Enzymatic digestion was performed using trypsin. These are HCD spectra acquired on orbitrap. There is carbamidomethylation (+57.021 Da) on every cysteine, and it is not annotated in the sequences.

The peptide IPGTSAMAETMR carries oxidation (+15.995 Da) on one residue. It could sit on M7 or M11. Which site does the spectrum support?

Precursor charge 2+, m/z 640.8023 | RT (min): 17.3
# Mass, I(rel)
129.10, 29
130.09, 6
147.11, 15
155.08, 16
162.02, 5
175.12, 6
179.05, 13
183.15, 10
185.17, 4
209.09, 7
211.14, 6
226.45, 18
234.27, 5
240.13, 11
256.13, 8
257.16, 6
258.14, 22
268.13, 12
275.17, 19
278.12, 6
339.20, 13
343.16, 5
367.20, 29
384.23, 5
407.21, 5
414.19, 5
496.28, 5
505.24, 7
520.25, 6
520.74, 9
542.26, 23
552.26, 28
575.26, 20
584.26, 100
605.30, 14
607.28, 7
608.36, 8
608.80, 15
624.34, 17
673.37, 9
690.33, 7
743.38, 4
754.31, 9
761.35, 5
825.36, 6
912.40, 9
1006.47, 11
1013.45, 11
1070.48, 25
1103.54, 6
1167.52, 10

The site that agrees with y3+ at 407.21 and y5+ at 607.28 is M7 and not M11. Assigned site M7: IPGTSAM(ox)AETMR.

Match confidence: 0.98
Marked peaks:
- 175.12: y1+
- 183.15: a2+
- 211.14: b2+
- 256.13: internal PGT
- 343.16: internal PGTS
- 407.21: y3+
- 552.26: y11-CH4SO++
- 575.26: y11-H2O++
- 584.26: y11++
- 607.28: y5+
- 608.80: precursor-CH4SO++
- 690.33: y6-CH4SO+
- 754.31: y6+
- 825.36: y7+
- 912.40: y8+
- 1006.47: y10-CH4SO+
- 1013.45: y9+
- 1070.48: y10+
- 1167.52: y11+